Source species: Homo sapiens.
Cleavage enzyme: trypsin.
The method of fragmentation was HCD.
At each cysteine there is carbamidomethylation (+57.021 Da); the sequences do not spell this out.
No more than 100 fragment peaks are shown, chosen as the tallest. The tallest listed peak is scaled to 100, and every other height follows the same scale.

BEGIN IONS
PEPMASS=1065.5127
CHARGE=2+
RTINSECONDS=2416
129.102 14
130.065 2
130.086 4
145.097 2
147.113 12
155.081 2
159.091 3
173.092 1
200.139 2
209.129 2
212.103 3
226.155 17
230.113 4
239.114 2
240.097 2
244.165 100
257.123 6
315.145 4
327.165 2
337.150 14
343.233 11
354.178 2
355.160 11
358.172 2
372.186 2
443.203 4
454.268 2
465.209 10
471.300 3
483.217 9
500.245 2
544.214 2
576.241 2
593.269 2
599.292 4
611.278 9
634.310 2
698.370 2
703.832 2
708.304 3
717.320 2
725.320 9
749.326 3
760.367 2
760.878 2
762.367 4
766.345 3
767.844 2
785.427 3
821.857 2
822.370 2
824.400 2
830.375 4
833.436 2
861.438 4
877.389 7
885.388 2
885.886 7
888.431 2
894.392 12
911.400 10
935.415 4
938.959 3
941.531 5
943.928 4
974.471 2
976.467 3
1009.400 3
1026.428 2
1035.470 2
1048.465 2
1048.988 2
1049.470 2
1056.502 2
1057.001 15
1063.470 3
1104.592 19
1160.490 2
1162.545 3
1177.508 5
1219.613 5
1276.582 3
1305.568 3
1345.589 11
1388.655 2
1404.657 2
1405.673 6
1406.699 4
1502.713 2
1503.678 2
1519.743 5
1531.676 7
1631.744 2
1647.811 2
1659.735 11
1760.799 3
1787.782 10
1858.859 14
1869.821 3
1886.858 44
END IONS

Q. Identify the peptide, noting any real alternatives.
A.
1) (pyro)-QAATQQNWDYRWQQVPK (confidence 99%)

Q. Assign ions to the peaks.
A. 129.102 (y1-H2O) | 130.086 (y1-NH3) | 145.097 (internal AT-CO) | 147.113 (y1) | 155.081 (a2) | 159.091 (imm. W) | 173.092 (internal AT) | 212.103 (internal TQ-H2O) | 226.155 (y2-H2O) | 230.113 (internal TQ) | 244.165 (y2) | 257.123 (internal QQ) | 315.145 (internal WQ) | 327.165 (a4) | 337.150 (b4-H2O) | 343.233 (y3) | 355.160 (b4) | 358.172 (internal TQQ) | 372.186 (internal AATQ) | 443.203 (internal WQQ) | 454.268 (y4-NH3) | 465.209 (b5-H2O) | 483.217 (b5) | 544.214 (internal QNWD) | 593.269 (b6-H2O) | 611.278 (b6) | 634.310 (internal YRWQ) | 708.304 (b7-NH3) | 725.320 (b7) | 760.367 (y11++) | 766.345 (b12++) | 785.427 (y6) | 821.857 (b13-NH3++) | 824.400 (y12++) | 830.375 (b13++) | 885.388 (b14-H2O++) | 885.886 (b14-NH3++) | 888.431 (y13++) | 894.392 (b14++) | 911.400 (b8) | 935.415 (b15-NH3++) | 938.959 (y14++) | 941.531 (y7) | 943.928 (b15++) | 974.471 (y15++) | 1009.400 (b9-NH3) | 1026.428 (b9) | 1056.502 (precursor-H2O++) | 1057.001 (precursor-NH3++) | 1104.592 (y8) | 1219.613 (y9) | 1345.589 (b11) | 1388.655 (y10-NH3) | 1502.713 (y11-NH3) | 1503.678 (a12) | 1519.743 (y11) | 1531.676 (b12) | 1647.811 (y12) | 1659.735 (b13) | 1787.782 (b14) | 1858.859 (a15) | 1869.821 (b15-NH3) | 1886.858 (b15)

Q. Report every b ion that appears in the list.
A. b4, b5, b6, b7, b8, b9, b11, b12, b13, b14 and b15.